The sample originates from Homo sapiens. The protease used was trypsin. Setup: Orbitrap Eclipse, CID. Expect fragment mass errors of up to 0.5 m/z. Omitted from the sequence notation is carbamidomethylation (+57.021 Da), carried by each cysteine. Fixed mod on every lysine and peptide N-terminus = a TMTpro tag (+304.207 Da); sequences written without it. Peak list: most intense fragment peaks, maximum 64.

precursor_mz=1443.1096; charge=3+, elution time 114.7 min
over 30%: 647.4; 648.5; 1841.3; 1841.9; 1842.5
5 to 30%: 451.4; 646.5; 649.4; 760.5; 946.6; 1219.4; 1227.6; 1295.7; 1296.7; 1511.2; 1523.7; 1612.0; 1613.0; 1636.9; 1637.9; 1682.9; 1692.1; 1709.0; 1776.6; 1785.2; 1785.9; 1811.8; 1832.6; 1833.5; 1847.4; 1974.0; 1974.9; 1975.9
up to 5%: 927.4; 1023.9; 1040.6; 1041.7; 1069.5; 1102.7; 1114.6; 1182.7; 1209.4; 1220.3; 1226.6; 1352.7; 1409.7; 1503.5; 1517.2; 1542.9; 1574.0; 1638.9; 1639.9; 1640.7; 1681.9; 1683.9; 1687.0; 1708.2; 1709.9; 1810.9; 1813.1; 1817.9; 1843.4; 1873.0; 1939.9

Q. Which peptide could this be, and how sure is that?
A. YTLNDTGLLGDDVEYAPLTVSVIVQDEGVDAIPVK
Estimated probability: 99%

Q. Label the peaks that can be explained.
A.
y1: 451.4
y3: 647.4
y4: 760.5
y6: 946.6
y8: 1102.7
y12: 1574.0
y13: 1687.0
y14: 1785.9
y15: 1873.0
y30^2+: 1709.0
b7: 1069.5
b8: 1182.7
b9: 1295.7
b10: 1352.7
b13: 1681.9
b14: 1810.9
b15: 1974.0
b32^2+: 1841.3
b20-H2O^2+: 1219.4
y3 13C: 648.5
b9 13C: 1296.7
b15 13C: 1974.9

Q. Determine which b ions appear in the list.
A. b7, b8, b9, b10, b13, b14, b15 and b32.

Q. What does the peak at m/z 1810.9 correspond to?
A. It is b14 at m/z 1810.9: the first 14 residues (YTLNDTGLLGDDVE), charge 1+.

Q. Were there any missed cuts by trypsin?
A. Zero missed sites.